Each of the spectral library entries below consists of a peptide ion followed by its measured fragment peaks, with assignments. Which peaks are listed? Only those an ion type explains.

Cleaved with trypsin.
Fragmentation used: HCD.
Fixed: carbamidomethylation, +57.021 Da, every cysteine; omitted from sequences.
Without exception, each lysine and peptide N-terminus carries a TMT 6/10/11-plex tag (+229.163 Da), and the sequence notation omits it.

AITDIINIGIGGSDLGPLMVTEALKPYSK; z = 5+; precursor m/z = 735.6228
BEGIN PEAKS
(136.075, 8) "imm Y"
(183.148, 12) "internal PL-CO"
(200.138, 7) "internal IN-CO"
(211.143, 10) "internal PL"
(228.133, 23) "internal IN"
(230.169, 45) "intact tag"
(268.164, 7) "internal LGP"
(317.107, 7) "internal GGSD"
(376.273, 14) "y1"
(414.289, 6) "b2"
(463.305, 11) "y2"
(540.841, 16) "y5^2+"
(542.383, 9) "internal ALK"
(597.382, 11) "y6^2+"
(626.367, 7) "y3"
(630.361, 83) "b4"
(632.901, 17) "y7^2+"
(697.421, 15) "y8^2+"
(723.418, 98) "y4"
(743.444, 100) "b5"
(747.945, 40) "y9^2+"
(797.478, 24) "y10^2+"
(856.527, 41) "b6"
(862.998, 18) "y11^2+"
(968.065, 12) "y13^2+"
(968.567, 17) "y13^2+ M+1"
(970.569, 49) "b7"
(996.577, 15) "y14^2+"
(1080.674, 7) "y5"
(1083.653, 7) "b8"
(1140.674, 12) "b9"
END PEAKS
How sure: 0.99